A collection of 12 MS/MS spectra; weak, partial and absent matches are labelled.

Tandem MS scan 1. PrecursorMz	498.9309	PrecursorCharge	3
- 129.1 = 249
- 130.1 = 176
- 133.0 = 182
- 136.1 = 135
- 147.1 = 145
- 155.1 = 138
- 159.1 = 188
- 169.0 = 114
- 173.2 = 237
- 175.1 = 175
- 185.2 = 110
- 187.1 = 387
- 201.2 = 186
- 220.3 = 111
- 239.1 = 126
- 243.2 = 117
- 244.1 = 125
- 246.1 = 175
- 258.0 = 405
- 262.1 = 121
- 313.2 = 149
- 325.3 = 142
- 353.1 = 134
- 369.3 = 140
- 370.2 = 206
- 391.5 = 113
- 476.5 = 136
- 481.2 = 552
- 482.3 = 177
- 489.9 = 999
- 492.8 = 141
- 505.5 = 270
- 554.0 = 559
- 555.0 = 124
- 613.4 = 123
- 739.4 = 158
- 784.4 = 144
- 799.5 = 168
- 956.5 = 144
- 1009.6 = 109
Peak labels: y1-18 at 129.1, y1 at 147.1, immonium W at 159.1, b2-17 at 169.0, y2-18 at 244.1, y2 at 262.1, b4-18 at 370.2, y4 at 476.5, precursor-18^3 at 492.8, y8^2 at 505.5, y9^2 at 554.0, y5 at 613.4, y6 at 799.5, y8 at 1009.6
Proposed sequence: QGTTPPIWHLTDK picked at isotope +1
Conf.: very likely

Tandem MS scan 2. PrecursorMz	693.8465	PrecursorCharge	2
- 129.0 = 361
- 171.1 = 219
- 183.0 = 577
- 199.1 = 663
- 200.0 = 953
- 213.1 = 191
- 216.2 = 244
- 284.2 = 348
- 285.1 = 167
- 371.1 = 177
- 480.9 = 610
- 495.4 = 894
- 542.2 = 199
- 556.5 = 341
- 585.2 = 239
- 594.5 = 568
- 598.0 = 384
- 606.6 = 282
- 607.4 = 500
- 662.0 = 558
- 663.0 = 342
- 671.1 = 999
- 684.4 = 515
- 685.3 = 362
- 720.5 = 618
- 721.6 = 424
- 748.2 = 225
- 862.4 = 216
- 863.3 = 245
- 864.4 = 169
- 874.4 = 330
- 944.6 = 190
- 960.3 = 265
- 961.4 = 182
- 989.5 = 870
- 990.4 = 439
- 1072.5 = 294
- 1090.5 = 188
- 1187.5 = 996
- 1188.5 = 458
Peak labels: y1-18 at 129.0, b2-17 at 183.0, b2 at 200.0, y8^2 at 495.4, b10^2 at 556.5, y10-18^2 at 585.2, y10^2 at 594.5, y5 at 662.0, precursor-18^2 at 684.4, y8 at 989.5, y8 isotope at 990.4, y10 at 1187.5, y10 isotope at 1188.5
Proposed sequence: QATPKQAEQEEK
Conf.: very likely

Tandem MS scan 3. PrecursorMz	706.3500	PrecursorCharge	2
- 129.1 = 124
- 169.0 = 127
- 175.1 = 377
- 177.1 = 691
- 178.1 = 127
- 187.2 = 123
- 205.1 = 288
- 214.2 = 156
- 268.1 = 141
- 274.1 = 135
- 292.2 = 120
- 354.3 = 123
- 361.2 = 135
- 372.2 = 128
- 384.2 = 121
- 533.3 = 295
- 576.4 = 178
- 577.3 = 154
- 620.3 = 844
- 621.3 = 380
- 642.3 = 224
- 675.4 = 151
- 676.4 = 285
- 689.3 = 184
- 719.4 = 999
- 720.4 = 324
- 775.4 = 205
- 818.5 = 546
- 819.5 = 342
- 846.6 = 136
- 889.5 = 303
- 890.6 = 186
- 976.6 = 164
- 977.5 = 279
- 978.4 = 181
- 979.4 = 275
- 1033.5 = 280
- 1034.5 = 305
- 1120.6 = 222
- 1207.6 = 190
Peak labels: b2-18 at 169.0, y1 at 175.1, b2 at 187.2, y2 at 274.1, b4-18 at 384.2, y5 at 533.3, b7-18 at 675.4, b7-17 at 676.4, y7 at 719.4, y7 isotope at 720.4, b12-18 at 1120.6, y12-18 at 1207.6
Proposed sequence: VSQSPHGSVSDGVR
Conf.: very likely

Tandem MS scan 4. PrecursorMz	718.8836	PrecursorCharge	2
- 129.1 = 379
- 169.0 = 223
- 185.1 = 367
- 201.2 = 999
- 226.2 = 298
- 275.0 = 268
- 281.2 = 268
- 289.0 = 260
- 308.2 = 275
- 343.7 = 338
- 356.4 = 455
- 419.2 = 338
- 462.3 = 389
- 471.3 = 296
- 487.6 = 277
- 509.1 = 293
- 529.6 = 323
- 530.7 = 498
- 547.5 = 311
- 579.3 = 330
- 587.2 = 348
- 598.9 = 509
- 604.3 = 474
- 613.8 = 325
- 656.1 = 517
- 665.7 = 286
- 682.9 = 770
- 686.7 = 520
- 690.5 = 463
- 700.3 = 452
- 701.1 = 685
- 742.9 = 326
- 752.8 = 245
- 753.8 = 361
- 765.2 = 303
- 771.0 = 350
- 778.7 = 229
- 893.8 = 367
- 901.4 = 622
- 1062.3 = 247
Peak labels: y1-18 at 129.1, y2 at 275.0, y3-18 at 356.4, b3 at 419.2, y4 at 471.3, b4 at 547.5, b5-17 at 587.2, b5 at 604.3
Proposed sequence: (ac)-M(ox)TQKGSM(ox)KPVKK
Conf.: very likely

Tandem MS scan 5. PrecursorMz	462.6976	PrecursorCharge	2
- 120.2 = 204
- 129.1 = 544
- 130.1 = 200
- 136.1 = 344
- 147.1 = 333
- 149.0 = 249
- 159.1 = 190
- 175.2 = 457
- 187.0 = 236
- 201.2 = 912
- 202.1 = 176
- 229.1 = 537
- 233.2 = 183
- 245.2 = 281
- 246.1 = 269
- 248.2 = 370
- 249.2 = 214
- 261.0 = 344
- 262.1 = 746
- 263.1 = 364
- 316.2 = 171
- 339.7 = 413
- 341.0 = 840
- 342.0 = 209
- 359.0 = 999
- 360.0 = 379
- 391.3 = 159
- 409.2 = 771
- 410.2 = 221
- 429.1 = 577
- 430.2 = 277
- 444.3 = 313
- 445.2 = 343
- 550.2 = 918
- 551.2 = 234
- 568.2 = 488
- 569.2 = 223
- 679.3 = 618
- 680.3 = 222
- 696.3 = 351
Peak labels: immonium W at 159.1, y1 at 175.2, b2 at 316.2, b3 at 445.2, b5 at 679.3, b5 isotope at 680.3
Proposed sequence: EWESM(ox)AR
Conf.: very likely

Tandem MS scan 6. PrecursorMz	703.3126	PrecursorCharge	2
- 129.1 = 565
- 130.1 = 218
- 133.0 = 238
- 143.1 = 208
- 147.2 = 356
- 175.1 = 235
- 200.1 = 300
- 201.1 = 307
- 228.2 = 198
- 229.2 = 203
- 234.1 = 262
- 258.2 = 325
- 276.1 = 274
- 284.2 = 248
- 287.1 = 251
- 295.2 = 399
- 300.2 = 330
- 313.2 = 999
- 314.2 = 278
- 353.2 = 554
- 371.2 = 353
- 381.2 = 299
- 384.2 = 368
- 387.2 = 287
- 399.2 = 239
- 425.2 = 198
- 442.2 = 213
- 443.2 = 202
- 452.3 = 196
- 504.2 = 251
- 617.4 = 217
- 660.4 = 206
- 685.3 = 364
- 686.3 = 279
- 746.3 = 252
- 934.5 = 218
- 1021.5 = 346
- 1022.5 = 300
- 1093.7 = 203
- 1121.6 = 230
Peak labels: y1-18 at 129.1, a1 at 133.0, y1 at 147.2, b2-18 at 200.1, y2 at 284.2, b4-18 at 399.2, b6 at 660.4, y6 at 746.3
Proposed sequence: C(cam)GQAWGTMMVHK
Conf.: very likely

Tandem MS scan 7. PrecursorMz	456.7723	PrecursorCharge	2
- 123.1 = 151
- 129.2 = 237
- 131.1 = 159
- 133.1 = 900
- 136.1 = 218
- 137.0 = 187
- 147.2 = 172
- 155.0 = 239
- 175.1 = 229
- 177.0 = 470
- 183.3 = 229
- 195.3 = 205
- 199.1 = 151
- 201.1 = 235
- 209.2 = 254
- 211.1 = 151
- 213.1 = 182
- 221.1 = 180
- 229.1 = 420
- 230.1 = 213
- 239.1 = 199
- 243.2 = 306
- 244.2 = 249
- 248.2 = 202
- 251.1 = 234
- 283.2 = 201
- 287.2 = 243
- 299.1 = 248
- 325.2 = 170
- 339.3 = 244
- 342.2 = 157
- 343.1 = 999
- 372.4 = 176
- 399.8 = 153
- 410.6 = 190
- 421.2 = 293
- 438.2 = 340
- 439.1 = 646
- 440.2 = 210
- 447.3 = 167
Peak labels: y1 at 147.2, y2 or b2 at 244.2
Proposed sequence: QDLRRPK
Conf.: long shot
Competing matches: ATARLPQR (long shot)

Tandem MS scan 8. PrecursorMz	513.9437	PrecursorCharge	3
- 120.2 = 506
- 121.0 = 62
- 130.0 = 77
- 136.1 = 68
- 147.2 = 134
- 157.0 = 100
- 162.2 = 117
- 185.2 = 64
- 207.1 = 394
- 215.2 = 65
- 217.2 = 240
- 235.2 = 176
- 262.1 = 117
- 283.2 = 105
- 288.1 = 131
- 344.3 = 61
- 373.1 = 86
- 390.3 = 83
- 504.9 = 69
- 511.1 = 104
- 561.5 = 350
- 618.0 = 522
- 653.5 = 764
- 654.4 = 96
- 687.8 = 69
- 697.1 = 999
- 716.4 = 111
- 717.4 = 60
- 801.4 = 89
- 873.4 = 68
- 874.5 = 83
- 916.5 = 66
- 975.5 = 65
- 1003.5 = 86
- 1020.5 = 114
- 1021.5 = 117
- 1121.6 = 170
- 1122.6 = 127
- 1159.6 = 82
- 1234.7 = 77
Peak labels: immonium F at 120.2, y1-17 at 130.0, y1 at 147.2, a2 at 207.1, b2-18 at 217.2, b2 at 235.2, y2 at 262.1, b3-18 at 288.1, y3-17 at 373.1, y3 at 390.3, y8^2 at 511.1, y9^2 at 561.5, y10^2 at 618.0, y11^2 at 653.5, y12-18^2 at 687.8, y12^2 at 697.1, y7 at 873.4, y8-17 at 1003.5, y8 at 1020.5, y9 at 1121.6, y9 isotope at 1122.6, y10 at 1234.7
Proposed sequence: FSALTFLRVDQDK
Conf.: near certain

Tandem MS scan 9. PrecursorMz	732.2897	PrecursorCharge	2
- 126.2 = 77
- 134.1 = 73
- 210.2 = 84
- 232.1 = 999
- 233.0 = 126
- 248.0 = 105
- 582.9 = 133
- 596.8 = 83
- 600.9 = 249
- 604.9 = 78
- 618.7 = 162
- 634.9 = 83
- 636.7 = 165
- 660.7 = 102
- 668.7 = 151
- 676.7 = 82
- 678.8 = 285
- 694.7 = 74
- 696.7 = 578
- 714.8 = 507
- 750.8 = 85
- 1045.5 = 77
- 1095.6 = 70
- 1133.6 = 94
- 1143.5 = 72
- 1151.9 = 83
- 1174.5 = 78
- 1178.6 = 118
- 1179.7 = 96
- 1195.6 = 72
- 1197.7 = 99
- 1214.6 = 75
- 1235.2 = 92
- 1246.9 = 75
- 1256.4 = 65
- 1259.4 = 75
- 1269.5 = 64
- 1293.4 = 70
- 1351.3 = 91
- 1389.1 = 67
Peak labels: y2 at 232.1, b10-18 at 1214.6
Proposed sequence: M(ox)ENGFTM(ox)C(cam)QTGR
Conf.: toss-up

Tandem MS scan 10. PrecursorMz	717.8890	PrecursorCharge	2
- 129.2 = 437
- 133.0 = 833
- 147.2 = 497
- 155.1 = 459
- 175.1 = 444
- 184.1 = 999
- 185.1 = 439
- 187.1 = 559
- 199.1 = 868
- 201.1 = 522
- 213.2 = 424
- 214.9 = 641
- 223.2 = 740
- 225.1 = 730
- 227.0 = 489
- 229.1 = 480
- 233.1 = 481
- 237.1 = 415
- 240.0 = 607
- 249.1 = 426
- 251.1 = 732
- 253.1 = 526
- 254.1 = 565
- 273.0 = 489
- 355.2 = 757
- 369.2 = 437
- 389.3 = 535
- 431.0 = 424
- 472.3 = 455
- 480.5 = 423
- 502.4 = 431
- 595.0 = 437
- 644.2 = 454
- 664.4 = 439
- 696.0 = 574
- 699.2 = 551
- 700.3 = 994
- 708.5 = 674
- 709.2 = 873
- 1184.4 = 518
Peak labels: y1 at 147.2, a2 at 199.1, b2 at 227.0, b3 at 355.2
Proposed sequence: EPQKPEQPTPRK
Conf.: very likely

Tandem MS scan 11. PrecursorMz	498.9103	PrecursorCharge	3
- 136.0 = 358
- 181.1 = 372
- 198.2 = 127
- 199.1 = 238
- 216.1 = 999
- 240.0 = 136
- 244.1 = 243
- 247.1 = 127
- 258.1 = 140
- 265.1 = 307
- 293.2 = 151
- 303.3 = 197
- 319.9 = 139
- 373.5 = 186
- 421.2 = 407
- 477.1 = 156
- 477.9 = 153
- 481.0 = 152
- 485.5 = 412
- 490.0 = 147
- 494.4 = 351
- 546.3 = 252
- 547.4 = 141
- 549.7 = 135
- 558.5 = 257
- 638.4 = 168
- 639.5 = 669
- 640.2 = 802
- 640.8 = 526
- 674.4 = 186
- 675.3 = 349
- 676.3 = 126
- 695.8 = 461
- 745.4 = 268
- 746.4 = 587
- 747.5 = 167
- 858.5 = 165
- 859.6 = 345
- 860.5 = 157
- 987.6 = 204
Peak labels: immonium Y at 136.0, y3^2 at 198.2, y9^2 at 549.7, y5 at 639.5, y11^2 at 674.4
Proposed sequence: FSYESELFPTFK
Conf.: likely

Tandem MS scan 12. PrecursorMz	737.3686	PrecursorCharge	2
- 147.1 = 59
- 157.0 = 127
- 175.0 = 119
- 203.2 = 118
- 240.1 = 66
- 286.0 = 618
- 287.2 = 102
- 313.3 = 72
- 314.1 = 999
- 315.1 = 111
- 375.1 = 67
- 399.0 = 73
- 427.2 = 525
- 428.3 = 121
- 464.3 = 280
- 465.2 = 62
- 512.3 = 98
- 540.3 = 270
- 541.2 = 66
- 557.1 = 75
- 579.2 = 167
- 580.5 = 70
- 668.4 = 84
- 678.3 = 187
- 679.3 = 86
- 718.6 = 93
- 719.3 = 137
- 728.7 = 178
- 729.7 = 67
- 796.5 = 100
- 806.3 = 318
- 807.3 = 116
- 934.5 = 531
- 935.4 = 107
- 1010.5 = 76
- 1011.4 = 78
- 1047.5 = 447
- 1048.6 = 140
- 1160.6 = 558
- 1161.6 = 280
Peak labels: y1-18 or a2 at 157.0, y1 at 175.0, b3 at 313.3, y3 at 427.2, y3 isotope at 428.3, b5-17 at 540.3, b5-17 isotope at 541.2, b6-17 at 668.4, precursor-18^2 at 728.7, b7-17 at 796.5, b9 at 1047.5, y9 at 1161.6
Proposed sequence: ALKIMQQM(ox)SDHR
Conf.: toss-up
Competing matches: ALKIM(ox)QQMSDHR (long shot)

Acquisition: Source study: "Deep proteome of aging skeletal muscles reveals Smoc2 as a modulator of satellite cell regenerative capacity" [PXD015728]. Species sampled: Homo sapiens. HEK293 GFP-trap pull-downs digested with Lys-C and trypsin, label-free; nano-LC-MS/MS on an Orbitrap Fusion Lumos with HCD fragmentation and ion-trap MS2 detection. Proteins were cut into peptides with trypsin. The measurements were made on Orbitrap Fusion Lumos. Low-resolution MS/MS; allow 0.5 m/z on fragment masses.